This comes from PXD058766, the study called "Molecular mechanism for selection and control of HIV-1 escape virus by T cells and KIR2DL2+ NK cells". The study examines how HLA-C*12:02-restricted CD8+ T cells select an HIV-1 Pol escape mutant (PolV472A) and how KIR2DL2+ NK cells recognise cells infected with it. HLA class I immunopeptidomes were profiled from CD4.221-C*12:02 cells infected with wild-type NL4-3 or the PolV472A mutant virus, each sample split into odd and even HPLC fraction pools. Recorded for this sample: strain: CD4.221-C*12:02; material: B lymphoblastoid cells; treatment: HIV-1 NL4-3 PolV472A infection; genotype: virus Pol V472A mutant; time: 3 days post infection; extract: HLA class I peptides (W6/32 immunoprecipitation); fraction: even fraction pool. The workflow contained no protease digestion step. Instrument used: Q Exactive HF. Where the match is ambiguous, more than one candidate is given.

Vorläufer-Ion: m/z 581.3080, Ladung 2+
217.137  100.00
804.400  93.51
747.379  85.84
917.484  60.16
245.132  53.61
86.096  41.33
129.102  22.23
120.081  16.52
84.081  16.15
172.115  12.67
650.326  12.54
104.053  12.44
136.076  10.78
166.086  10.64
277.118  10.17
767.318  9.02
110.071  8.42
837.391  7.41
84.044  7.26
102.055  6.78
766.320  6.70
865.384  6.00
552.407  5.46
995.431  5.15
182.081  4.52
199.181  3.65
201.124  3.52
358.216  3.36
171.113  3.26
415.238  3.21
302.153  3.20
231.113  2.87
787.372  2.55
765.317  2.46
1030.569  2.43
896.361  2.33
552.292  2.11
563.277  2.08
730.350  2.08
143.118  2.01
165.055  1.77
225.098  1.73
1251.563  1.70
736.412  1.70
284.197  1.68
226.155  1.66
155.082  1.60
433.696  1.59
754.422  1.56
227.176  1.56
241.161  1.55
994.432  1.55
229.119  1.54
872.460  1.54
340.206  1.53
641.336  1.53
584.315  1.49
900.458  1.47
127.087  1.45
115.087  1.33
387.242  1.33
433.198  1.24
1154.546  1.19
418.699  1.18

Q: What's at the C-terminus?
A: Y (tyrosine).

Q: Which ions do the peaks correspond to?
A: y(1) +Y = 182.08 | y(5) = 650.33 | y(6) +P = 747.38 | y(7) +G = 804.40 | y(8) +I = 917.48 | y(9) +I = 1030.57 | b(2) +MI = 245.13 | b(3) +I = 358.22 | b(4) +G = 415.24 | y(6)-NH3 = 730.35 | y(7)-NH3 = 787.37 | y(8)-NH3 = 900.46 | b(3)-H2O = 340.21 | a(2) = 217.14 | a(4) = 387.24 | internal GP-CO = 127.09 | internal IG-CO = 143.12 | internal GP = 155.08 | internal IG = 171.11 | internal II-CO = 199.18 | internal II = 227.18 | internal IIG = 284.20 | immonium L/I = 86.10 | immonium M = 104.05 | immonium Y = 136.08

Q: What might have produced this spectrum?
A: MIIGPPRTNY
Assignment confidence: confident

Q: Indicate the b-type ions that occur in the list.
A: b2, b3 and b4.

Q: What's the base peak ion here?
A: m/z 217.137 corresponds to a(2), i.e. the first 2 residues (MI), charge 1+, minus CO.

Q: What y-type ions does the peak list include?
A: y1, y5, y6, y7, y8 and y9.